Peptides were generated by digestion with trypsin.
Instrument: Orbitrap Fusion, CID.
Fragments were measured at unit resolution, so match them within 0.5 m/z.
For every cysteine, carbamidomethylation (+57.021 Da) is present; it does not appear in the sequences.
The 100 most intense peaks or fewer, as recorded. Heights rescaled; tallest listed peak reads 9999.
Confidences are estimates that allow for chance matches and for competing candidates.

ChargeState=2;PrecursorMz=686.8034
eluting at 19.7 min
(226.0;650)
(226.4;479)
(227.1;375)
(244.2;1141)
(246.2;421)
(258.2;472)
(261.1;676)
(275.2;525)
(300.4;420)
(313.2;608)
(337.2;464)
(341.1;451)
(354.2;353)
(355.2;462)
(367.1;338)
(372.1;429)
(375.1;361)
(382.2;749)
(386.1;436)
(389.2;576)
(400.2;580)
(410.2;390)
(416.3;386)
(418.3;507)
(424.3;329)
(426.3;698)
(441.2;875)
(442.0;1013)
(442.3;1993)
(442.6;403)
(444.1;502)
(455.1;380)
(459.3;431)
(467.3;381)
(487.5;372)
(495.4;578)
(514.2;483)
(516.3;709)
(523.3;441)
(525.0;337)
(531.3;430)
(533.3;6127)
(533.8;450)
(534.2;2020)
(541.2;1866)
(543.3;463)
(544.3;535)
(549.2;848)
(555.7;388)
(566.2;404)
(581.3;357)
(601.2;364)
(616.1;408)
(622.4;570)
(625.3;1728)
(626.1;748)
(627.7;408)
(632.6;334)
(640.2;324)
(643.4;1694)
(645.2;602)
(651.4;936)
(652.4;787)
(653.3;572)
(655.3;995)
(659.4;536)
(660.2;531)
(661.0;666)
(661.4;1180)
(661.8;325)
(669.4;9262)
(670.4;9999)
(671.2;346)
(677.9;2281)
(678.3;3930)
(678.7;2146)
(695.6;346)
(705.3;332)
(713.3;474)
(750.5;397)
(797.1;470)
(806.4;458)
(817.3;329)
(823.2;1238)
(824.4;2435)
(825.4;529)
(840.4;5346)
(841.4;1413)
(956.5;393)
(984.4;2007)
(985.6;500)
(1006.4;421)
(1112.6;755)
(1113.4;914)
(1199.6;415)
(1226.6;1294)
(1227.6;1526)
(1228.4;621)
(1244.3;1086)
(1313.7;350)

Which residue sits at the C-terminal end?
Lysine, i.e. K.

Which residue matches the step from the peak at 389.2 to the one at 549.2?
Peak-to-peak difference 160.0; matches cysteine (C) with carbamidomethylation, residue mass 160.0.

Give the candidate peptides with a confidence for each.
RFNDQYCQNK
Confidence: 99%
Other possibilities: none

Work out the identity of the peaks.
261.1 is y2, 389.2 is y3, 549.2 is y4, 840.4 is y6, 418.3 is b3, 533.3 is b4, 661.4 is b5, 824.4 is b6, 984.4 is b7, 1112.6 is b8, 1226.6 is b9, 244.2 is y2-NH3, 531.3 is y4-H2O, 400.2 is b3-H2O, 516.3 is b4-NH3, 643.4 is b5-H2O, 806.4 is b6-H2O, 956.5 is a7, 677.9 is prec-H2O++, 825.4 is b6 iso1, 841.4 is y6 iso1, 985.6 is b7 iso1

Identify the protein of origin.
tryptophan--tRNA ligase (AB1Y20_019789, A0AB34JVY8), residues 251 to 260.

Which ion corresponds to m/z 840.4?
At m/z 840.4 the ion is y6, which denotes the last 6 residues (QYCQNK), charge 1+.

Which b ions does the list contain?
b3, b4, b5, b6, b7, b8 and b9.